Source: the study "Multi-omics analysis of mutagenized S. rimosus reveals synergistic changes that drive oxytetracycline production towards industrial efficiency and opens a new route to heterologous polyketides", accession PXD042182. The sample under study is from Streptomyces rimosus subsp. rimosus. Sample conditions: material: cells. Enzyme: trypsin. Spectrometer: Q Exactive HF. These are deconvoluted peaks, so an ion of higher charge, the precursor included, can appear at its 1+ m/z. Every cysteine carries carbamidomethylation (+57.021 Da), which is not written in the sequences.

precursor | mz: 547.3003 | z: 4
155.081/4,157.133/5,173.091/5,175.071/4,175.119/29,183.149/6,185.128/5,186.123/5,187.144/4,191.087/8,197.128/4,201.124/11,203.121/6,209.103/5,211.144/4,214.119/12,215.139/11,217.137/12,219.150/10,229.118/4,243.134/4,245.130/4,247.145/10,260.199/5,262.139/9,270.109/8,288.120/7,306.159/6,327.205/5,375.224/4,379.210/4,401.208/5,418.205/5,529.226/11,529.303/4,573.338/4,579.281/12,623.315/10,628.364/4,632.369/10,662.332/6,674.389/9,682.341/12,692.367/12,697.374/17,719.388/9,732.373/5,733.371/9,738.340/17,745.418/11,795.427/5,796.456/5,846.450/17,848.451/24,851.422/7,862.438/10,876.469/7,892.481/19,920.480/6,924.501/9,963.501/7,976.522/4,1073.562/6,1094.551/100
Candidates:
1. AVHAASLSAAQGVVNIGTGHAVR [0.60]
Peak identities: 175.12 y1, 697.37 y7, 214.12 y6^3+, 745.42 b16^2+, 719.39 b8-H2O, 924.50 y9, 379.21 b4